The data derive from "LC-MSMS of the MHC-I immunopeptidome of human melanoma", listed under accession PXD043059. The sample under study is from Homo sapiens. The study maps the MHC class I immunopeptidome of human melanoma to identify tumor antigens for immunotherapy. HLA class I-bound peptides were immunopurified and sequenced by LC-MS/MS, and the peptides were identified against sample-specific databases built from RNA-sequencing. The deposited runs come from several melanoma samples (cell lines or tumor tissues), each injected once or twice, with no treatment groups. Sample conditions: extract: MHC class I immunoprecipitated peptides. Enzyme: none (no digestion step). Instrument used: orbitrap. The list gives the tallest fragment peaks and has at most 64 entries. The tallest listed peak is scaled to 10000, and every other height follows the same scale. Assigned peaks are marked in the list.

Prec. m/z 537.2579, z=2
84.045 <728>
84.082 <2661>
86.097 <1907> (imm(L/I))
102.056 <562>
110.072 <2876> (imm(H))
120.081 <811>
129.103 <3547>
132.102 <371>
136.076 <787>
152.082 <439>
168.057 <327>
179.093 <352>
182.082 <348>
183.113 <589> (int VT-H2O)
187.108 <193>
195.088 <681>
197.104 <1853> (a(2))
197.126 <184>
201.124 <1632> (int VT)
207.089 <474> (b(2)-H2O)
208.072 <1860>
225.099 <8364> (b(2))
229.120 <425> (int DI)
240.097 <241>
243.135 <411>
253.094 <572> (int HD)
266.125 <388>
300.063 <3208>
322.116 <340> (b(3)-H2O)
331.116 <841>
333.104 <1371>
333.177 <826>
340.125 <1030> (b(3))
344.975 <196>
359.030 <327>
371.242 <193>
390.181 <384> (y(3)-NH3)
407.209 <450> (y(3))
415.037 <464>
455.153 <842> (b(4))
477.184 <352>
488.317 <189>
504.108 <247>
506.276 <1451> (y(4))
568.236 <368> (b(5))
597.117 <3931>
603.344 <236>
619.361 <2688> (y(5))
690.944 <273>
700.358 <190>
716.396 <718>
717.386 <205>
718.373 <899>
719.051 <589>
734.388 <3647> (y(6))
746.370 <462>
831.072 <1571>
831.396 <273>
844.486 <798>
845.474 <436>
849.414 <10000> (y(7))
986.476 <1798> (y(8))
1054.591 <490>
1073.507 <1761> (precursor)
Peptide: SHDDIVTRM
Chance of being right: 99%
Molecular formula: C43H72N14O16S | Calculated monoisotopic mass: 1072.4971 Da | Cleavages seen: 6 of 8 | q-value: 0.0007 | From protein: Histone acetyltransferase KAT5 (KAT5, Q92993) | Species: Homo sapiens | Measured neutral mass: 1072.501 Da | Stretches of unproven order: T7-M9